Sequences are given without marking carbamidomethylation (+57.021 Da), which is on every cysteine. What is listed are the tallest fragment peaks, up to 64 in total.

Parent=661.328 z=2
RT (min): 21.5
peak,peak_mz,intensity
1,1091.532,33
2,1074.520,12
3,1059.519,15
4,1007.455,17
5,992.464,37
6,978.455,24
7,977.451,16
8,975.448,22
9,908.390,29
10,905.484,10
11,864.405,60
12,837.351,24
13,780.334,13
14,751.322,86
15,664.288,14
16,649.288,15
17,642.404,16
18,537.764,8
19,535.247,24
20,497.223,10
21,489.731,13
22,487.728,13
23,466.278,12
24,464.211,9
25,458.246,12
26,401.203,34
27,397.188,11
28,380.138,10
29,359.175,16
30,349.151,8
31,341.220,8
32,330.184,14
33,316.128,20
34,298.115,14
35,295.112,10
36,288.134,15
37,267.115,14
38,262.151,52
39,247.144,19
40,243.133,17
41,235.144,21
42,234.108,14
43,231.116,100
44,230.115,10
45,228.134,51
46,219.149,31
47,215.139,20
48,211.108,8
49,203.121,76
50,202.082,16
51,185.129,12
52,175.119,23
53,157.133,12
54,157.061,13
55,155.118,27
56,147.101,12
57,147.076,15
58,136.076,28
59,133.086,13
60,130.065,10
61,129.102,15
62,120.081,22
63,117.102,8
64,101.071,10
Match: VMVQISEASDSR
Match probability: 0.99
Modified residues: none | Elemental formula: C53H92N16O21S | Calculated mass: 1320.6344 Da | Share of listed intensity explained: 49% | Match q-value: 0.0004 | Residues the ladder does not order: V1-M2, S9-D10
Assigned peaks: 231.116 [b2], 751.322 [y7], 203.121 [a2], 864.405 [y8], 262.151 [y2], 228.134 [internal VQ], 992.464 [y9], 401.203 [internal ISEA], 1091.532 [y10], 535.247 [y5], 175.119 [y1], 359.175 [internal MVQ], 664.288 [y6], 330.184 [b3], 487.728 [y9-H2O(2+)], 458.246 [b4], 101.071 [immonium Q], 464.211 [y4], 341.220 [internal VQI]

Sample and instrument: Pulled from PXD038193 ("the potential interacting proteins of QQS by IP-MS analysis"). Sample from Arabidopsis thaliana. Experimental condition: material: anthers; time: flower stage 12-15; genotype: QQS overexpression (35S:QQS-GFP); extract: anti-GFP immunoprecipitation. The proteins were cleaved with trypsin. Spectra were acquired by HCD fragmentation; the instrument was LTQ.